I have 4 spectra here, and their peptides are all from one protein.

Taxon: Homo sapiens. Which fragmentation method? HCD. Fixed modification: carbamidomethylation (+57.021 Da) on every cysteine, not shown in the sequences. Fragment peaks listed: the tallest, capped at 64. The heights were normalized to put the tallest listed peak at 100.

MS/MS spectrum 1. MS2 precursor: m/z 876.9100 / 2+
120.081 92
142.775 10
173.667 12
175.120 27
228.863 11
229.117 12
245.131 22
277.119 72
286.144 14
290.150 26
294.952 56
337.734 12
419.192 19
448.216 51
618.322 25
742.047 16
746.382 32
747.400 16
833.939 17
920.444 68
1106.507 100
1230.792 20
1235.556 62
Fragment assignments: y1 +R (175.12), y4 +SAD (448.22), y6 +GL (618.32), y8 +GA (746.38), y10 +SS (920.44), y12 +GE (1106.51), y13 +E (1235.56), b3 +AAF (290.15), b4 +E (419.19), internal-EV (229.12), internal-FE (277.12), imm(F) (120.08)
Best match: AAFEVEGESSGAGLSADR
Estimated confidence: 0.99

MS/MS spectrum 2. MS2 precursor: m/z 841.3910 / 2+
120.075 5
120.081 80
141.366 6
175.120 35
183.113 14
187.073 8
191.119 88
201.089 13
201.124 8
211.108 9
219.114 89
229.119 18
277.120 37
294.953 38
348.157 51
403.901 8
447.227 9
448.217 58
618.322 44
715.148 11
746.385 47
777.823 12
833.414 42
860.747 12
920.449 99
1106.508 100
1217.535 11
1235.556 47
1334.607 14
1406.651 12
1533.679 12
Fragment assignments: y1 +R (175.12), y4 +SAD (448.22), y6 +GL (618.32), y8 +GA (746.39), y9 +S (833.41), y10 +S (920.45), y12 +GE (1106.51), y13 +E (1235.56), b2 +AF (219.11), b3 +E (348.16), b4 +V (447.23), y13-H2O (1217.54), a2 (191.12), internal-LS-H2O (183.11), internal-EG (187.07), internal-LS (201.12), internal-EV-H2O (211.11), internal-EV (229.12), internal-FE (277.12), imm(F) (120.08)
Best match: AFEVEGESSGAGLSADR
Estimated confidence: 0.99

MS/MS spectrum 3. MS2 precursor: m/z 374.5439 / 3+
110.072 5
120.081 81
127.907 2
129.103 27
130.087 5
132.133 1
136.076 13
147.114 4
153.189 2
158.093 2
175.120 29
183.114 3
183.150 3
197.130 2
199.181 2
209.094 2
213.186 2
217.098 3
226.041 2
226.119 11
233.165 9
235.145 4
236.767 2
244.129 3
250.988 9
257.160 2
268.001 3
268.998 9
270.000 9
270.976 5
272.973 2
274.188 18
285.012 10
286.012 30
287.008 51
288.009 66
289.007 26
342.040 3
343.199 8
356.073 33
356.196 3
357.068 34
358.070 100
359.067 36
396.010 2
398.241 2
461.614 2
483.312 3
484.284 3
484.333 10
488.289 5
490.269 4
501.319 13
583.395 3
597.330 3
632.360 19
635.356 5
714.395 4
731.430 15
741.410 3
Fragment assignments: y1 +R (175.12), y2 +V (274.19), y4 +QV (501.32), y5 +M (632.36), y6 +V (731.43), b4 (490.27), y1-NH3 (158.09), y2-NH3 (257.16), y6-NH3 (714.40), internal-DKV (343.20), imm(F) (120.08)
Best match: FDKVMQVVR
Estimated confidence: 0.99

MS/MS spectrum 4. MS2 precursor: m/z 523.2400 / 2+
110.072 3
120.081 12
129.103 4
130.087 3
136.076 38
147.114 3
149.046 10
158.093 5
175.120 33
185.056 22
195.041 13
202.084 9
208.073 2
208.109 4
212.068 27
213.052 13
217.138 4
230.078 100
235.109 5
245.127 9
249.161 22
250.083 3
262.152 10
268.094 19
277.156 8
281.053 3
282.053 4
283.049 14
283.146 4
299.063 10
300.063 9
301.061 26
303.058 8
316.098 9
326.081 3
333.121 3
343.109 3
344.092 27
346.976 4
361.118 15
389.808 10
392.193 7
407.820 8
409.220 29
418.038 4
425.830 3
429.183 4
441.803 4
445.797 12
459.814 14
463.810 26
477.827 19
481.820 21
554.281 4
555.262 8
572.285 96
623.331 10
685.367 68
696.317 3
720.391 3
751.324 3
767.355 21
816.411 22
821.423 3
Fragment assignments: y1 +R (175.12), y2 +S (262.15), y3 +F (409.22), y4 +Y (572.29), y5 +L (685.37), y6 +M (816.41), b2 +DN (230.08), b3 +M (361.12), y1-NH3 (158.09), y2-NH3 (245.13), y3-NH3 (392.19), y4-NH3 (555.26), b2-H2O (212.07), b2-NH3 (213.05), b3-H2O (343.11), b3-NH3 (344.09), a2 (202.08), a3 (333.12), internal-FS (235.11), internal-LY-CO (249.16), internal-LY (277.16), imm(F) (120.08), imm(Y) (136.08)
Best match: DNMLYFSR
Estimated confidence: 0.90

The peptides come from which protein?
Engulfment and cell motility protein 3 (ELMO3, Q96BJ8).

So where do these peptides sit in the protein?
AAFEVEGESSGAGLSADR (318-335), AFEVEGESSGAGLSADR (319-335), DNMLYFSR (369-376), FDKVMQVVR (464-472).

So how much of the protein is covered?
5% (35 of 720 residues).